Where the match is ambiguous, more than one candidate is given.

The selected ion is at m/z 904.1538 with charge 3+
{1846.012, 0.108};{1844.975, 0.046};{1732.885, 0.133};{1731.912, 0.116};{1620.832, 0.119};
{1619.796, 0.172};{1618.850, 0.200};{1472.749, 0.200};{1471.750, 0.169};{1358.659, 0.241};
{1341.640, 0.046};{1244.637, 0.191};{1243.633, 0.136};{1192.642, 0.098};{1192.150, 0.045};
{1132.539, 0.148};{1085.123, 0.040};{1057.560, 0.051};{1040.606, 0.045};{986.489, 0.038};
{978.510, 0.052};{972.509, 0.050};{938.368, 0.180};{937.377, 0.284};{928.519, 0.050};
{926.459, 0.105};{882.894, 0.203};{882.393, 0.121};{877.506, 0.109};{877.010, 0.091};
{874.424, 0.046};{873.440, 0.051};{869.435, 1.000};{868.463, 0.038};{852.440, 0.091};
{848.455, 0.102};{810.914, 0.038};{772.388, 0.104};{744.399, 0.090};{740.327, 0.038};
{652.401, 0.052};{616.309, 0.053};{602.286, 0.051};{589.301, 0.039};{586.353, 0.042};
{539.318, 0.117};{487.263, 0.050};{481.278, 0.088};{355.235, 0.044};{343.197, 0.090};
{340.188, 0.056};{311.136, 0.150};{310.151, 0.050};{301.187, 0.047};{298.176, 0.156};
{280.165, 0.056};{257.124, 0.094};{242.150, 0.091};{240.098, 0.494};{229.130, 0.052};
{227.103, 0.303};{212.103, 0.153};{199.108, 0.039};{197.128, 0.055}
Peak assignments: y3 301.187 | y4 487.263 | y5 616.309 | y6 744.399 | y8 928.519 | y9 1057.560 | y11 1243.633 | y12 1358.659 | y13 1471.750 | y15 1731.912 | y16 1844.975 | y21^2 1192.150 | b2 257.124 | y12-NH3 1341.640 | y17-NH3^2 978.510 | b2-NH3 240.098 | b3-H2O 310.151 | b3-NH3 311.136 | b8-H2O 848.455 | a2 229.130 | internal-PVT-H2O 280.165 | internal-PVT 298.176 | internal-TLQ 343.197 | internal-LQL 355.235 | internal-PVTLQ 539.318 | internal-PVTLQL 652.401 | y21^2+i 1192.642 | y11+i 1244.637 | y13+i 1472.749
First choice: [Carbamidomethyl]-QAAPVTLQLLFLDGEEALKEWGPK (prob. 0.55)
Precursor neutral mass: 2709.440 Da

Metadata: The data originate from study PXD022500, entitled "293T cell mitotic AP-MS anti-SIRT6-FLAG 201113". The sample was taken from Homo sapiens. The sample: strain: HEK293T; material: cells; treatment: paclitaxel (mitotic arrest); time: mitosis; medium: DMEM with 10% fetal bovine serum; extract: anti-FLAG immunoprecipitation, in-gel digest. Protease used: trypsin. The spectra come from Q Exactive HF, and fragmentation was by HCD.